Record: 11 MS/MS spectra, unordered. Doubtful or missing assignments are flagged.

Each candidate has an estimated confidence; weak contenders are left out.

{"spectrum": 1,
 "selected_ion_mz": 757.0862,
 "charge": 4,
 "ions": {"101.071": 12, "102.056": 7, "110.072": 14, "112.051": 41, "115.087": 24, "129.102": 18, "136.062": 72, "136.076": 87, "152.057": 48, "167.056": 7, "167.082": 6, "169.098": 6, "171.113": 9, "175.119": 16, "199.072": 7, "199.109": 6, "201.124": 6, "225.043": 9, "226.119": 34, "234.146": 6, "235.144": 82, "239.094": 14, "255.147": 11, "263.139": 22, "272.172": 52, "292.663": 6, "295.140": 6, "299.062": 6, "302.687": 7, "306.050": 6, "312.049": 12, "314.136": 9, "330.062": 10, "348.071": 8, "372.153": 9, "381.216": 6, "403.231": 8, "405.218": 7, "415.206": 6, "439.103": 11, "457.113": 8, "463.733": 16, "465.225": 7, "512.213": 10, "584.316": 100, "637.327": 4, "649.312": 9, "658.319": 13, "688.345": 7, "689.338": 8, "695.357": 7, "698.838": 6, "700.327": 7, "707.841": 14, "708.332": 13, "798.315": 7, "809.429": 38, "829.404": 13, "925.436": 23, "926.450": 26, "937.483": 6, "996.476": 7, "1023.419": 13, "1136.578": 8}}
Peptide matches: {"YVTSNS(ph)PTS(ph)PTTVQQHAQQPQPSQPR as its M+1 isotope": "25%", "YVTS(ph)NSPTS(ph)PTTVQQHAQQPQPSQPR as its M+1 isotope": "5%", "YVTSNS(ph)PTSPTT(ph)VQQHAQQPQPSQPR as its M+1 isotope": "5%", "YVTS(ph)NS(ph)PTSPTTVQQHAQQPQPSQPR as its M+1 isotope": "5%"}
These differ only in where the modification sits.
Matched peaks (top candidate):
y(1)	175.119
y(2)	272.172
y(5)	584.316
y(5)^2	292.663
y(7)	809.429
y(7)^2	405.218
y(8)	937.483
y(10)	1136.578
y(11)^2	637.327
b(2)	263.139
y(2)-NH3	255.147
a(2)	235.144
internal-PT-CO	171.113
internal-PT	199.109
internal-VT	201.124
internal-QP	226.119
imm Q	101.071
imm H	110.072
imm Y	136.076

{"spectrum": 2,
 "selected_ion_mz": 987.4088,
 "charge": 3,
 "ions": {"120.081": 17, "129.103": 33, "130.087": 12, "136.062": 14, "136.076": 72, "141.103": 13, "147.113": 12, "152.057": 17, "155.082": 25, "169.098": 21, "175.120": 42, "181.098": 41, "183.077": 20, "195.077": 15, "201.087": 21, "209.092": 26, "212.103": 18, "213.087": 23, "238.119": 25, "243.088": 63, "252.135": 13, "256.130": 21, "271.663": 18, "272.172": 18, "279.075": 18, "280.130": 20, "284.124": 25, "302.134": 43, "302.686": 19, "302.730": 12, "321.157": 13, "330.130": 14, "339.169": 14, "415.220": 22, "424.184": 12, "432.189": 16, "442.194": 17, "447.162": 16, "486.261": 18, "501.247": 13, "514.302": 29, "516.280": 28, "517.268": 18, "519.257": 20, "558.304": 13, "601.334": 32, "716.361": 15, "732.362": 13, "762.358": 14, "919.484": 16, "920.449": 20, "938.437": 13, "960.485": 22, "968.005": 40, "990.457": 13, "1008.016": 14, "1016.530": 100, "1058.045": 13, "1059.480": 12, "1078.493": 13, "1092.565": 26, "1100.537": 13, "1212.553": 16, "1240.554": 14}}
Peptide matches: {"RTQTEATSDSYPGT(ph)ADAS(ph)PFDSPLER as its M+1 isotope": "70%", "RTQTEATSDS(ph)YPGTADAS(ph)PFDSPLER as its M+1 isotope": "15%"}
These differ only in where the modification sits.
Matched peaks (top candidate):
y(1)	175.120
y(4)	514.302
y(5)	601.334
y(6)	716.361
y(8)	960.485
b(9)	990.457
b(11)	1240.554
y(10)-H3PO4	1100.537
b(10)-H2O	1059.480
a(11)	1212.553
imm F	120.081
imm Y	136.076

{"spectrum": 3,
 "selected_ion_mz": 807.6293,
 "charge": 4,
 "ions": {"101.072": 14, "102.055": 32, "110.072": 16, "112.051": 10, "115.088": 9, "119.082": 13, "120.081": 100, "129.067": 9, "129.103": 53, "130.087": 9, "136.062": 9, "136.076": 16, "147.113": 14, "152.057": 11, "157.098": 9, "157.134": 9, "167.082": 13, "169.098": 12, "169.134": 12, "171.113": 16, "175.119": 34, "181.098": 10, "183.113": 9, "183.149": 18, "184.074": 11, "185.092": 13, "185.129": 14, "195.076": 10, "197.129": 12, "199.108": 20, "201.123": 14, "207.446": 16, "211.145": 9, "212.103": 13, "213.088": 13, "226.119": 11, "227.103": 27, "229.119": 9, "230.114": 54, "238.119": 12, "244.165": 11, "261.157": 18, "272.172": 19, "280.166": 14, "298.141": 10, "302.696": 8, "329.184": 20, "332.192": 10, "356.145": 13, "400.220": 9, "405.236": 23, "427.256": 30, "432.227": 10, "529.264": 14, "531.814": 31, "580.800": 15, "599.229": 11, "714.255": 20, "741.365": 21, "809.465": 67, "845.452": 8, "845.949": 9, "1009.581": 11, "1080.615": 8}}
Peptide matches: {"TQVAEPEEGADDPVT(ph)PTEQAASLPSLSLHR as its M+2 isotope": "75%", "TQVAEPEEGADDPVTPT(ph)EQAASLPSLSLHR as its M+2 isotope": "10%"}
These differ only in where the modification sits.
Matched peaks (top candidate):
y(1)	175.119
y(7)	809.465
y(7)^2	405.236
y(9)	1009.581
y(10)	1080.615
b(2)	230.114
b(3)	329.184
b(4)	400.220
b(5)	529.264
y(16)-H3PO4^2	845.452
b(2)-H2O	212.103
b(2)-NH3	213.088
internal-AEP	298.141
internal-EPE	356.145
internal-PEEGAD	599.229
imm Q	101.072
imm E	102.055
imm H	110.072
y(16)-H3PO4^2 M+1	845.949

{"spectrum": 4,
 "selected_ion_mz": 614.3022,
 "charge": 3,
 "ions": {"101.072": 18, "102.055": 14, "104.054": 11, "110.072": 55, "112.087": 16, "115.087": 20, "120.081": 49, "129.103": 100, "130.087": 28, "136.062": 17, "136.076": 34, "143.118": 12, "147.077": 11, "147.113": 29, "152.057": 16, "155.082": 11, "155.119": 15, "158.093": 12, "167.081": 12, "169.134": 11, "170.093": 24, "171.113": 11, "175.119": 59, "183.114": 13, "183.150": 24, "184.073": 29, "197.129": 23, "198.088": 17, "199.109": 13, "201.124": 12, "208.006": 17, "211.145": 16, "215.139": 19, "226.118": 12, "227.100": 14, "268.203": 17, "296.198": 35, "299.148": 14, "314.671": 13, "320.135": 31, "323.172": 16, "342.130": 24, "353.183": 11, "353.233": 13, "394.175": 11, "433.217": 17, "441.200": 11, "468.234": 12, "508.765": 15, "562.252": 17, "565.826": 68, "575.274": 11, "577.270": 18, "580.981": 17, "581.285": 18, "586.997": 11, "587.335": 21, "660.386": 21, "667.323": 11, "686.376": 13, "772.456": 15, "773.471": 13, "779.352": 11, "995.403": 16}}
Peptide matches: {"S(ph)LLLPLKTDSDGSGSNR as its M+1 isotope": "99%"}
Molecular formula: C73H127N22O31P
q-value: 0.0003
Matched peaks:
y(1)	175.119
y(4)	433.217
y(6)	577.270
y(10)	995.403
y(11)^2	562.252
y(13)^2	667.323
b(3)	394.175
y(1)-NH3	158.093
b(2)-H3PO4	183.114
b(3)-H3PO4	296.198
imm R-NH3	112.087

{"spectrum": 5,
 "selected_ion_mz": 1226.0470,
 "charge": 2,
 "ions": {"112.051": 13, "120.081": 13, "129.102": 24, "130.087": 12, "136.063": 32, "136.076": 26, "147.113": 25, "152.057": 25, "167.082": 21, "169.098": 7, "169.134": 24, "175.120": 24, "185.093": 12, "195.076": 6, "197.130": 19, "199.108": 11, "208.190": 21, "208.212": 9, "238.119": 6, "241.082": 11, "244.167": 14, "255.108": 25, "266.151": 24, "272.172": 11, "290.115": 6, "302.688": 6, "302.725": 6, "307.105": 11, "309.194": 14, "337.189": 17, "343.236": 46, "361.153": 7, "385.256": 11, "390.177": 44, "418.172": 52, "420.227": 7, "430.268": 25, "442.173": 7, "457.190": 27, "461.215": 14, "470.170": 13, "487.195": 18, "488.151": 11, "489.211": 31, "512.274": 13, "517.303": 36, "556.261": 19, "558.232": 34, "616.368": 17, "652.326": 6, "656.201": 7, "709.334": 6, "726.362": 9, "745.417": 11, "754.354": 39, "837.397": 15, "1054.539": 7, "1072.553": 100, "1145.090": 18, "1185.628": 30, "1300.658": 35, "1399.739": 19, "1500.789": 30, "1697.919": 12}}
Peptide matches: {"AGS(ph)GYAS(ph)PVTVDIPTEEVSSPVK as its M+1 isotope": "99%"}
Molecular formula: C100H162N24O43P2
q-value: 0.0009
Matched peaks:
y(1)	147.113
y(3)	343.236
y(4)	430.268
y(5)	517.303
y(6)	616.368
y(7)	745.417
y(10)	1072.553
y(11)	1185.628
y(12)	1300.658
y(13)	1399.739
y(14)	1500.789
y(1)-H2O	129.102
y(1)-NH3	130.087
y(10)-H2O	1054.539
b(4)-H3PO4	255.108
b(5)-H3PO4	418.172
b(6)-H3PO4	489.211
b(7)-H3PO4	656.201
internal-SP-H2O	167.082
internal-PV-CO	169.134
internal-SP	185.093
internal-PV	197.130
internal-PT	199.108
internal-PVTVD	512.274
internal-PTEEV	556.261
imm Y	136.076

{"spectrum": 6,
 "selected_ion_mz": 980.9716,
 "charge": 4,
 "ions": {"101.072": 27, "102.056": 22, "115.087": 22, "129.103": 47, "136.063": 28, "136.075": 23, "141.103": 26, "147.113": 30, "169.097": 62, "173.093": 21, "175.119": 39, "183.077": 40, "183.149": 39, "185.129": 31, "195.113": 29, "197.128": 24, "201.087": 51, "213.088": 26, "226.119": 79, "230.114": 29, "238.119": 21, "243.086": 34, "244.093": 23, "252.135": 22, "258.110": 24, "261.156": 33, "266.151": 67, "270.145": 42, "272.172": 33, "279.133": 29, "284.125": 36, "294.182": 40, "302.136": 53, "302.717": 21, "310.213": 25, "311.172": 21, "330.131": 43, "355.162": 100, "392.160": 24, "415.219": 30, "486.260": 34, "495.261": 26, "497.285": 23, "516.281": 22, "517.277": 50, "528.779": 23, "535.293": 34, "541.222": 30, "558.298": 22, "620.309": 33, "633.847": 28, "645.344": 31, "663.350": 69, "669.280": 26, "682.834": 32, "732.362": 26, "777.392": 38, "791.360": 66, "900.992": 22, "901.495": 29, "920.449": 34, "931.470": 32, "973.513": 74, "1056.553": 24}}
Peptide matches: {"SNQNLNAGVTPAADADQPQEPPAPATPIT(ph)PVNPASFNK as its M+1 isotope": "35%", "SN(deam)QNLNAGVTPAADADQPQEPPAPATPIT(ph)PVNPASFNK": "10%"}
Deamidation and a 13C precursor both add about 1 Da.
Matched peaks (top candidate):
y(1)	147.113
y(2)	261.156
y(4)	495.261
y(6)	663.350
y(7)	777.392
y(9)	973.513
y(12)^2	682.834
y(1)-H2O	129.103
y(6)-H2O	645.344
y(10)-H3PO4	1056.553
y(10)-H3PO4^2	528.779
y(12)-H3PO4^2	633.847
y(18)-H3PO4^2	900.992
imm Q	101.072
imm E	102.056
y(18)-H3PO4^2 M+1	901.495

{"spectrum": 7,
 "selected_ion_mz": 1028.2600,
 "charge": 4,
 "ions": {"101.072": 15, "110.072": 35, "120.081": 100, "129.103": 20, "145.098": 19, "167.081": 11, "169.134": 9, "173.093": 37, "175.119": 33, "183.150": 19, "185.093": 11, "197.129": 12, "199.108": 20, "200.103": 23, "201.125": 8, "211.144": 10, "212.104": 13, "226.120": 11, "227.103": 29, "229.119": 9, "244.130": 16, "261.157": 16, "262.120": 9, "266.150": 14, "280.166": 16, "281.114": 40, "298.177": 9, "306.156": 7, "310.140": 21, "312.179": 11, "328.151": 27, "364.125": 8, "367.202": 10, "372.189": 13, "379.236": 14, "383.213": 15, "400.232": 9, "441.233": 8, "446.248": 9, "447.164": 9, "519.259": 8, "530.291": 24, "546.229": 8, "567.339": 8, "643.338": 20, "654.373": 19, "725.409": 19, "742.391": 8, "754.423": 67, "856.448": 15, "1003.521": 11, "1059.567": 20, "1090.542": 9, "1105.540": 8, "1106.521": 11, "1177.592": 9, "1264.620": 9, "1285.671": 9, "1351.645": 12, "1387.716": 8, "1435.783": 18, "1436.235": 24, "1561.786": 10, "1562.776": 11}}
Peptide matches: {"VPS(ph)ISSFPETLPSPN(deam)PNVERDPLAPTPEPAHPSGIPQR as its M+1 isotope": "35%", "VPS(ph)ISSFPETLPSPNPN(deam)VERDPLAPTPEPAHPSGIPQR as its M+1 isotope": "35%", "VPS(ph)ISSFPETLPSPNPNVERDPLAPTPEPAHPSGIPQR as its M+2 isotope": "10%"}
Deamidation and a 13C precursor both add about 1 Da.
Matched peaks (top candidate):
y(1)	175.119
y(3)	400.232
y(7)	754.423
y(8)^2	446.248
y(10)	1059.567
y(10)^2	530.291
y(12)	1285.671
y(12)^2	643.338
y(14)^2	742.391
y(26)^2	1387.716
y(27)^2	1436.235
b(2)	197.129
b(3)	364.125
b(3)-H3PO4	266.150
b(4)-H3PO4	379.236
b(5)-H2O	546.229
b(20)-H2O^2	1106.521
a(2)	169.134
precursor-H3PO4^4	1003.521
internal-PS-H2O	167.081
internal-LP-CO	183.150
internal-PS	185.093
internal-PT	199.108
internal-IS	201.125
internal-LP	211.144
internal-PN	212.104
internal-PQ	226.120
internal-PE	227.103
internal-VE	229.119
internal-LPS-H2O	280.166
internal-LPS	298.177
internal-PAH	306.156
internal-PN(deam)P	310.140
internal-PET	328.151
internal-APTP	367.202
internal-PETL	441.233
imm Q	101.072
imm H	110.072
imm F	120.081

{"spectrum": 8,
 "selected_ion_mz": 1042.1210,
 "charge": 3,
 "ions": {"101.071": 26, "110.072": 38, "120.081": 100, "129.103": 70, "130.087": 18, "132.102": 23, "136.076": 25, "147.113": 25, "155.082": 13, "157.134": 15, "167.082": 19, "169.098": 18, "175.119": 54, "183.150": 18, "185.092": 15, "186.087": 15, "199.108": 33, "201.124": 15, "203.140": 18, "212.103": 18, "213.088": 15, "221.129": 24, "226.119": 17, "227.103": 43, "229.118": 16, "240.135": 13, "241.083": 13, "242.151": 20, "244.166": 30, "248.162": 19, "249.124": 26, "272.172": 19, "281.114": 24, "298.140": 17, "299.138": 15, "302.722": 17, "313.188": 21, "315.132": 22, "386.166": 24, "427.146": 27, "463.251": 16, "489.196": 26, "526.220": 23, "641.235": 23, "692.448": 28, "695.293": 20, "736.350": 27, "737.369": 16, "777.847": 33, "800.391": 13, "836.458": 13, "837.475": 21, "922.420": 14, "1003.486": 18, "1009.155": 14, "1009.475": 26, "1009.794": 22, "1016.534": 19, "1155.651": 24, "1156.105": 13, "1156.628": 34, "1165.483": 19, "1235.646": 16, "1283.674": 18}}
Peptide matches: {"VPSRVPSSVGEEGDHT(ph)MINEADGSESQTK as its M+1 isotope": "20%", "VPS(ph)RVPSSVGEEGDHTMINEADGSESQTK as its M+1 isotope": "15%", "VPSRVPS(ph)SVGEEGDHTMINEADGSESQTK as its M+1 isotope": "10%", "VPSRVPSS(ph)VGEEGDHTMINEADGSESQTK as its M+1 isotope": "10%"}
These differ only in where the modification sits.
Matched peaks (top candidate):
y(1)	147.113
y(2)	248.162
y(4)	463.251
y(7)	736.350
y(9)	922.420
y(11)	1165.483
y(1)-H2O	129.103
y(1)-NH3	130.087
imm Q	101.071
imm H	110.072

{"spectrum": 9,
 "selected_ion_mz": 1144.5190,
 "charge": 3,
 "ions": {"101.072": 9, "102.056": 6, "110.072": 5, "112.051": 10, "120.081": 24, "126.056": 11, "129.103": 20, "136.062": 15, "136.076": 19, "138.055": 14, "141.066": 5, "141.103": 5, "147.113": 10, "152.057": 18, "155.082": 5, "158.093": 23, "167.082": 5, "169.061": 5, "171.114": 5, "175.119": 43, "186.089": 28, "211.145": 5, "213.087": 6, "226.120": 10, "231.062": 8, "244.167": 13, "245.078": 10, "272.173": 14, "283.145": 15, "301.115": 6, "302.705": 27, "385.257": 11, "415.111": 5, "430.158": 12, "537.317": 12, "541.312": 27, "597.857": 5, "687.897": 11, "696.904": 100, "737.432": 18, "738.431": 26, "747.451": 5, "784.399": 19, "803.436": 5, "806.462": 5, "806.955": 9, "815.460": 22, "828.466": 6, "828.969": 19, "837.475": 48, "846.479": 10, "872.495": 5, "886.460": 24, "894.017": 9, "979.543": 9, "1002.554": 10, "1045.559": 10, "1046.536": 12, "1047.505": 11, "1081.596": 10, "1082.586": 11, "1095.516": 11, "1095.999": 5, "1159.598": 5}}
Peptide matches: {"NADEM(ox)GDSVS(ph)DLSQLPTT(ph)PTISTRPGPTPLR as its M+2 isotope": "25%", "NADEM(ox)GDSVSDLS(ph)QLPTT(ph)PTISTRPGPTPLR as its M+2 isotope": "25%", "NADEM(ox)GDS(ph)VSDLSQLPTT(ph)PTISTRPGPTPLR as its M+2 isotope": "25%"}
These differ only in where the modification sits.
Matched peaks (top candidate):
y(1)	175.119
y(3)	385.257
y(7)	737.432
y(10)^2	541.312
y(11)^2	597.857
y(13)^2	696.904
y(16)^2	886.460
b(2)	186.089
b(3)	301.115
b(4)	430.158
y(13)-H2O^2	687.897
y(16)-H3PO4^2	837.475
y(17)-H3PO4^2	894.017
b(2)-NH3	169.061
a(2)	158.093
internal-PG	155.082
internal-LP	211.145
internal-DE	245.078
imm Q	101.072
imm E	102.056
y(7) M+1	738.431

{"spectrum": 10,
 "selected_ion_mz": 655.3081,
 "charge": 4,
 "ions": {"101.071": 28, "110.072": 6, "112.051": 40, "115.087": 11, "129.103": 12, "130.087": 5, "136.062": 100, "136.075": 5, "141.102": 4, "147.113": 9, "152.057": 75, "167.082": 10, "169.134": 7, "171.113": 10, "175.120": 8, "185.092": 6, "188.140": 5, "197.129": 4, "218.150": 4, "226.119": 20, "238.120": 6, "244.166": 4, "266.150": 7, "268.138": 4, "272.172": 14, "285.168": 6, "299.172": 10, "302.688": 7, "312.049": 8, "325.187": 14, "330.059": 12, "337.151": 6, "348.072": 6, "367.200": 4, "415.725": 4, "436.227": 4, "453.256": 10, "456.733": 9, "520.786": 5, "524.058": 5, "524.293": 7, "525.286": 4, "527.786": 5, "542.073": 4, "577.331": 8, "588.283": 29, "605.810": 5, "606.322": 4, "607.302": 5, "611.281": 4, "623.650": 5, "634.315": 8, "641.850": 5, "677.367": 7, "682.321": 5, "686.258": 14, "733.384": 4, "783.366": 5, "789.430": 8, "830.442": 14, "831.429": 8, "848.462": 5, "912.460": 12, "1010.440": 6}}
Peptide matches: {"QRPAPTSDDS(ph)EAEIAARPNANQAK as its M+1 isotope": "40%", "QRPAPTS(ph)DDSEAEIAARPNANQAK as its M+1 isotope": "30%", "QRPAPT(ph)SDDSEAEIAARPNANQAK as its M+1 isotope": "20%"}
These differ only in where the modification sits.
Matched peaks (top candidate):
y(1)	147.113
y(2)	218.150
y(5)^2	266.150
y(10)^2	520.786
y(11)^2	577.331
y(12)^2	641.850
y(13)^2	677.367
b(2)	285.168
b(4)	453.256
y(1)-H2O	129.103
y(1)-NH3	130.087
y(14)-NH3^2	733.384
b(2)-NH3	268.138
b(4)-NH3	436.227
a(1)	101.071

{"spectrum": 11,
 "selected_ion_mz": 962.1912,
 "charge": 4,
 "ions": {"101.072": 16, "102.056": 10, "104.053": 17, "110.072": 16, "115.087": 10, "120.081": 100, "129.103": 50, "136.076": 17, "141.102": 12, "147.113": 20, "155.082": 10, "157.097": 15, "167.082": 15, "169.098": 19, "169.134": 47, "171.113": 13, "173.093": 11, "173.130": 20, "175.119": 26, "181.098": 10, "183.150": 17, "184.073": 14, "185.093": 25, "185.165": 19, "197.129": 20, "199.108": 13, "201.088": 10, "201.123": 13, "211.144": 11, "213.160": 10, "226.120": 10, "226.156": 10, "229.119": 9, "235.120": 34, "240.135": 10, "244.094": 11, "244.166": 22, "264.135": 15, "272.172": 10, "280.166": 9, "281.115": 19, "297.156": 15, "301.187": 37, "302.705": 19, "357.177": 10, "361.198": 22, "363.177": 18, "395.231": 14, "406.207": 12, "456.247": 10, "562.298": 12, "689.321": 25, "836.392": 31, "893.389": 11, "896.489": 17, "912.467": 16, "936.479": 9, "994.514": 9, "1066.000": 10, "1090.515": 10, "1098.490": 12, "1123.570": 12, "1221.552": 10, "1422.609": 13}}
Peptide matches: {"S(ph)LNVVRDEVEM(ox)TPVPSPLPHQPNEMDFPGEGSSR as its M+2 isotope": "45%", "S(ph)LNVVRDEVEMTPVPSPLPHQPNEM(ox)DFPGEGSSR as its M+2 isotope": "10%"}
These differ only in where the modification sits.
Matched peaks (top candidate):
y(1)	175.119
y(4)	406.207
y(7)	689.321
y(8)	836.392
y(13)	1422.609
b(10)	1221.552
b(3)-H3PO4	297.156
b(10)-H3PO4	1123.570
b(10)-H3PO4^2	562.298
internal-GEG	244.094
internal-PHQ	363.177
internal-TPVP	395.231
imm Q	101.072
imm E	102.056
imm M	104.053
imm H	110.072
imm F	120.081

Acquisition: The sample is from Neurospora crassa. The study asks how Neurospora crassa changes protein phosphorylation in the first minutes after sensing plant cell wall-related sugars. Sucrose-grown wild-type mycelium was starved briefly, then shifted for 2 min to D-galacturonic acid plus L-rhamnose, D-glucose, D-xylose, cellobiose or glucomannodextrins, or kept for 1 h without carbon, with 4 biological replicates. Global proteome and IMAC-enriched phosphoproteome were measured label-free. Protease used: trypsin. For these measurements the instrument was Q Exactive.